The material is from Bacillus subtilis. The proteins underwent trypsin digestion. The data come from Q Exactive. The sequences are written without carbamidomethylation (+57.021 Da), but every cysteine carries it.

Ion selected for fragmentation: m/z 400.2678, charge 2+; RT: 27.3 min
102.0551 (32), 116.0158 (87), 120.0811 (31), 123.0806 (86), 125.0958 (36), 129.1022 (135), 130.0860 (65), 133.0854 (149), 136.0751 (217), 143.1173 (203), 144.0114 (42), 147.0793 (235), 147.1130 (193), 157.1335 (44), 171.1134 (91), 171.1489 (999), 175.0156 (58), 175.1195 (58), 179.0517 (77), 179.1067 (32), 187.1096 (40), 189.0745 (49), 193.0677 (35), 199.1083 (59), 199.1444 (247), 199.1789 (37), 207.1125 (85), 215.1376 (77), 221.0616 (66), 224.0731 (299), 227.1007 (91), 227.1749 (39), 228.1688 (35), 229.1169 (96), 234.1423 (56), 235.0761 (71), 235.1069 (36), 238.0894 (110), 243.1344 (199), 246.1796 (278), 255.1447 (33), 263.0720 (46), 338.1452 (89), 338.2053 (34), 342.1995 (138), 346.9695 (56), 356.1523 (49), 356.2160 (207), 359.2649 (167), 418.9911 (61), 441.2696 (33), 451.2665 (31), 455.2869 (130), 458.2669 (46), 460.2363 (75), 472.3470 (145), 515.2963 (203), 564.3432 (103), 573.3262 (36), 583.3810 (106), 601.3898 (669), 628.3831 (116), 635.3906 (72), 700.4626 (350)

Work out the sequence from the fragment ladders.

The precursor's neutral mass is 798.521 Da, given m/z 400.2678 and charge 2+.

Starting from water plus a proton (19.018), the y series reads from the C-terminus:
y1 147.1130: +128.0952 = K
y2 246.1796: +99.0666 = V
y3 359.2649: +113.0853 = L/I
y4 472.3470: +113.0821 = L/I
y6 700.4626: +228.1156 = a gap, perhaps D + L/I, or E + V
Subtracting the last y ion from MH+: 99.07 = V

Combined: V[228.1156 Da]LLVK. These steps give only the mass of each gap. L = Leu or Ile.

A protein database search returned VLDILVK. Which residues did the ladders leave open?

228.1156 Da is LD, whose residues add up to 228.111.
Whole peptide: calculated 798.521 Da, measured 798.521.

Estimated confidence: 0.98
Fragment annotation: y1-18 (129.1022); y1-17 (130.0860); y1 (147.1130); y4-17(2+) (228.1688); y2 (246.1796); y3 (359.2649); b4 (441.2696); y4 (472.3470); y6 (700.4626)